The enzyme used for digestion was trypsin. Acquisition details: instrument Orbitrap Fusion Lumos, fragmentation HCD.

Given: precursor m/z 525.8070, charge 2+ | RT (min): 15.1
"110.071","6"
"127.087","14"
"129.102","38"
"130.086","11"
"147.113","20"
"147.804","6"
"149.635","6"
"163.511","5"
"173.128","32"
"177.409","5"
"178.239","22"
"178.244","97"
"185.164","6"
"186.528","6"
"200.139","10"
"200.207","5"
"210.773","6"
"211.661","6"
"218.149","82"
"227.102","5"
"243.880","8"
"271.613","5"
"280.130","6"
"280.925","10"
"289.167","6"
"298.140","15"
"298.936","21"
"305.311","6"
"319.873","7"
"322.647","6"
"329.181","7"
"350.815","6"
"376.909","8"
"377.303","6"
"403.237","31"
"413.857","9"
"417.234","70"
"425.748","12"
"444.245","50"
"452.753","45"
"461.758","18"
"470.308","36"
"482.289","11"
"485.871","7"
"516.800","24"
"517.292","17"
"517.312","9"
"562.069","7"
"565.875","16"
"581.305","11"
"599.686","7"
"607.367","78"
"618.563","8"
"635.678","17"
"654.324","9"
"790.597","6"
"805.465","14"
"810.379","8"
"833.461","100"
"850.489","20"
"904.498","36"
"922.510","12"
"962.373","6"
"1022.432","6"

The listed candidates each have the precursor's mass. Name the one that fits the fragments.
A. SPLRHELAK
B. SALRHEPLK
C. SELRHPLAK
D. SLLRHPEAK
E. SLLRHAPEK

D, i.e. SLLRHPEAK. The number of matched b and y ions is 7 for A, 4 for B, 7 for C, 13 for D and 10 for E.

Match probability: 99%
What each peak is: 833.461 = b7 | 218.149 = y2 | 607.367 = b5 | 417.234 = b7++ | 444.245 = y4 | 452.753 = b8++ | 129.102 = y1-H2O | 904.498 = b8 | 470.308 = b4 | 173.128 = a2 | 516.800 = p-H2O++ | 850.489 = y7 | 147.113 = y1 | 517.292 = p-NH3++ | 298.140 = int(PEA) | 805.465 = a7 | 425.748 = y7++ | 482.289 = y8++ | 130.086 = y1-NH3 | 581.305 = y5 | 200.139 = y2-H2O | 329.181 = y3-H2O | 110.071 = Imm-H | 280.130 = int(PEA-H2O) | 227.102 = int(PE)